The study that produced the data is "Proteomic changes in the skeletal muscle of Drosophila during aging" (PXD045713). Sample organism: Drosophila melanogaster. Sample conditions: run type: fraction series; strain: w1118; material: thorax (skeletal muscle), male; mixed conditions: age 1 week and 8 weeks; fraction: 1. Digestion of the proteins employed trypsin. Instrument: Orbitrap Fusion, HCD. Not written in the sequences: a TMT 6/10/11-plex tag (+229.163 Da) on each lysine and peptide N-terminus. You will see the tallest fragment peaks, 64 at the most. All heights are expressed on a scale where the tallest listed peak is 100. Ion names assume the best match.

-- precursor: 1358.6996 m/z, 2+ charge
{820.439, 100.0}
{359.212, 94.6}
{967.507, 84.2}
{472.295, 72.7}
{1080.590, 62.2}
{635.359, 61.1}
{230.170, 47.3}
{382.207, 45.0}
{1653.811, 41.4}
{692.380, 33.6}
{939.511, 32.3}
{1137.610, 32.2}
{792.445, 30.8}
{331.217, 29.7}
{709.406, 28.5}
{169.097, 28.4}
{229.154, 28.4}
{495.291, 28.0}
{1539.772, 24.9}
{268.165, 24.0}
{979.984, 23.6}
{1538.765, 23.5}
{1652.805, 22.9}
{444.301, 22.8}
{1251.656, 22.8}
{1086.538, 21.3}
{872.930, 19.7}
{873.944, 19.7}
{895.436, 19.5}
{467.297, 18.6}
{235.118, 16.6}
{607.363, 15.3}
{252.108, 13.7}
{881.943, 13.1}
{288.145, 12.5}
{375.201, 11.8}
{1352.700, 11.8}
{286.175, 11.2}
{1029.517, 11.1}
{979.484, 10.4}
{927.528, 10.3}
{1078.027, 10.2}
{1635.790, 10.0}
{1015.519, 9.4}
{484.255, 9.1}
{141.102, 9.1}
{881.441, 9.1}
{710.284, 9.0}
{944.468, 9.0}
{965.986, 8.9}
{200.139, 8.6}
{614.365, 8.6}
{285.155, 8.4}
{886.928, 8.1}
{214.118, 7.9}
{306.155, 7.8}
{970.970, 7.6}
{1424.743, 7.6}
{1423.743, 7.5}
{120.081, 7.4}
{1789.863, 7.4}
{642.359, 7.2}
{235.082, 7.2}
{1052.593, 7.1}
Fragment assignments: 229.154 y2 +PL, 286.175 y3 +G, 927.528 y9, 359.212 b1 +E, 472.295 b2 +L, 635.359 b3 +Y, 692.380 b4 +G, 820.439 b5 +Q, 967.507 b6 +F, 1080.590 b7 +L, 1137.610 b8 +G, 1251.656 b9 +N, 1352.700 b10 +T, 1423.743 b11 +A, 1538.765 b12 +D, 1652.805 b13 +N, 1789.863 b14 +H, 895.436 b14(2+), 979.484 b16(2+) +PA, 268.165 y3-H2O, 1635.790 b13-NH3, 886.928 b14-NH3(2+), 970.970 b16-NH3(2+), 331.217 a1, 444.301 a2, 607.363 a3, 792.445 a5, 939.511 a6, 1052.593 a7, 141.102 internal PA-CO, 169.097 internal PA, 214.118 internal VN, 235.118 internal HP, 252.108 internal NH, 285.155 internal LGN, 306.155 internal HPA, 375.201 internal NLF, 382.207 internal PAVN, 495.291 internal PAVNL, 642.359 internal PAVNLF, 120.081 Imm-F, 230.170 whole tag, 979.984 b16(2+) M+1, 1424.743 b11 M+1, 1539.772 b12 M+1, 1653.811 b13 M+1
Peptide: ELYGQFLGNTADNHPAVNLFGPL
P(correct): 0.99
Also possible: nothing close
Molecular formula: C122[13C]4H187N30[15N]O36; Monoisotopic mass: 2715.3860 Da; Mass error: -0.5 ppm; Matched intensity: 84%; Cleavages seen: 17 of 22; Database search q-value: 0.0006; Protein match: GH15296p (Scp1, Q8MSI2); Residues: 167-189; Residues the ladder does not order: P15-A16, V17-F20, P22-L23